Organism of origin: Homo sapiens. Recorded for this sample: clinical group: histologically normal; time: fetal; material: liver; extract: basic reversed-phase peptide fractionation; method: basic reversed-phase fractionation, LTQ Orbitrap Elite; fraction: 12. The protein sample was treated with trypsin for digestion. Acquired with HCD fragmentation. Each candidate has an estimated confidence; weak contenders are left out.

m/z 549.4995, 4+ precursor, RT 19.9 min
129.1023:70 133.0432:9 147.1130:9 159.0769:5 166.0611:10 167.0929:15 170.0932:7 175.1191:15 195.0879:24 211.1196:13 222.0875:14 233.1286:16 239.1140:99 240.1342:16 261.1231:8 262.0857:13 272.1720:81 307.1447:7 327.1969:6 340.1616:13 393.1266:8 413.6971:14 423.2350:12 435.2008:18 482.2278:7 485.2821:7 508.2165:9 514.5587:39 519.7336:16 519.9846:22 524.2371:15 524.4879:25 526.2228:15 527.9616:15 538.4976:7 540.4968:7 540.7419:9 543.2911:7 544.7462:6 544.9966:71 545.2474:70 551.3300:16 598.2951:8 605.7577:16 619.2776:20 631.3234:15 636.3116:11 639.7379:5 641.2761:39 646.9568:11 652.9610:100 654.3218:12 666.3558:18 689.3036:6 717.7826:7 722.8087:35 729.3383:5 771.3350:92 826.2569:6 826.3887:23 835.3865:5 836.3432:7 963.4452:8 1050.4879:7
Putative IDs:
1. THTGEKPYAC(+57.02)SHC(+57.02)DKTFR: 0.99
PTMs: carbamidomethylation on C10 and carbamidomethylation on C13
Elemental formula: C92H139N29O30S2
Theoretical neutral mass: 2193.9684 Da
Error: +0.2 ppm
Matched intensity: 65%
Protein: Transcriptional repressor CTCF (CTCF, P49711)
Location: 516-533
Protein's organism: Homo sapiens
Observed mass: 2193.969 Da
Residues the ladder does not order: G4-E5, T16-F17
Explained peaks: 133.0432 immonium C(cam); 159.0769 int(TG); 175.1191 y1; 211.1196 a2; 233.1286 int(PY-CO); 239.1140 b2; 261.1231 int(PY); 340.1616 b3; 413.6971 y6^2; 423.2350 y3; 482.2278 y7^2; 508.2165 b5-H2O; 514.5587 y12^3; 524.2371 y17^4; 524.4879 y17^4 isotope; 526.2228 b5; 544.9966 precursor-H2O^4; 545.2474 precursor-NH3^4; 551.3300 y4; 605.7577 y9^2; 619.2776 y15^3; 636.3116 b6-H2O; 641.2761 y10^2; 652.9610 y16^3; 654.3218 b6; 666.3558 y5; 722.8087 y11^2; 771.3350 y12^2; 826.3887 y6; 835.3865 y13^2; 963.4452 y7; 1050.4879 y8